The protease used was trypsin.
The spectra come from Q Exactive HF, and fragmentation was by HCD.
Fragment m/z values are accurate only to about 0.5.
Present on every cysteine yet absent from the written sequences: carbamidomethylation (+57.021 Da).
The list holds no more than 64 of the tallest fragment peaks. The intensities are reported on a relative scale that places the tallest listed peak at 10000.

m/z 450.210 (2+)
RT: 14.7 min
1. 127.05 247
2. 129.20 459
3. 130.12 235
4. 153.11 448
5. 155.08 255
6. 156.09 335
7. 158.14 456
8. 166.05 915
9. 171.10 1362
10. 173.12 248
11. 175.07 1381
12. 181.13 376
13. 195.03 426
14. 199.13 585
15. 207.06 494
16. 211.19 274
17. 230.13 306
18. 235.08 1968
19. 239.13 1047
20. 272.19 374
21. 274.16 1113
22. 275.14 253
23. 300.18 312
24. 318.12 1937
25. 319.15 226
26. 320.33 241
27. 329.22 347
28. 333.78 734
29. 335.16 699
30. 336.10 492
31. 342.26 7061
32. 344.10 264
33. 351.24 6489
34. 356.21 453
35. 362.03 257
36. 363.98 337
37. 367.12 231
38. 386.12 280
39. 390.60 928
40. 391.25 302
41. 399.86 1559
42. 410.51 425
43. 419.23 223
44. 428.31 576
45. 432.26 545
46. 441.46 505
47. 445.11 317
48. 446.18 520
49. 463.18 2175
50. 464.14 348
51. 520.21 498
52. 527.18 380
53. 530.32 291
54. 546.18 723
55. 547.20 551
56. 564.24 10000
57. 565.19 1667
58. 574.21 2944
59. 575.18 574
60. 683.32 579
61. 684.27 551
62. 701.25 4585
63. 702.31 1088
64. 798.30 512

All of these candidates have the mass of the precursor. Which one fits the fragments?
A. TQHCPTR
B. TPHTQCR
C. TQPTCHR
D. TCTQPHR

Select B (TPHTQCR). Count the b and y ions that match: 7 for A, 10 for B, 6 for C and 3 for D.

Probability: 99%
Peak annotations:
175.07 → y1
335.16 → y2
463.18 → y3
564.24 → y4
701.25 → y5
351.24 → y5++
798.30 → y6
399.86 → y6++
199.13 → b2
158.14 → y1-NH3
446.18 → y3-NH3
546.18 → y4-H2O
683.32 → y5-H2O
342.26 → y5-H2O++
181.13 → b2-H2O
419.23 → b4-H2O
171.10 → a2
318.12 → b3-H2O or y2-NH3
464.14 → y3 M+1
702.31 → y5 M+1